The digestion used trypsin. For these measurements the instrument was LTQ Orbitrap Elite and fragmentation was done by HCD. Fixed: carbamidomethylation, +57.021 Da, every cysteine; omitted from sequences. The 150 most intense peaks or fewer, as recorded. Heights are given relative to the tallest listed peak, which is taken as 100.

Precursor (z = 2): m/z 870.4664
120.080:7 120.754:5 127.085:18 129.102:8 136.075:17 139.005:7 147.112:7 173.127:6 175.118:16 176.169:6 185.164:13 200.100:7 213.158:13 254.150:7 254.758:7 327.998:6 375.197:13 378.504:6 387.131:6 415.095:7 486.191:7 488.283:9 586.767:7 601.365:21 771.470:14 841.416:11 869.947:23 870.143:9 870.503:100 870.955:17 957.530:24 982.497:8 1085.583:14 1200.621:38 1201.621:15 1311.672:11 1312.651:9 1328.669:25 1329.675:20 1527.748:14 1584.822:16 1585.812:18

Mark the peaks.
175.118 y1
185.164 a2
200.100 internal-AQ
213.158 b2
375.197 y3
488.283 y4
601.365 y5
771.470 y7
957.530 y9
1085.583 y10
1200.621 y11
1201.621 y11 iso1
1328.669 y12
1329.675 y12 iso1
1527.748 y14

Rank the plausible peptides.
#1 VLAQQDQGEAVLLAER: 99%

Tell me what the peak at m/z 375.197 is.
Peak m/z 375.197 -> y3: the last 3 residues (AER), charge 1+.

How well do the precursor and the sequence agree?
That is an error of -1.8 ppm, since the calculated m/z is 870.4680.

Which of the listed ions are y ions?
y1, y3, y4, y5, y7, y9, y10, y11, y12 and y14.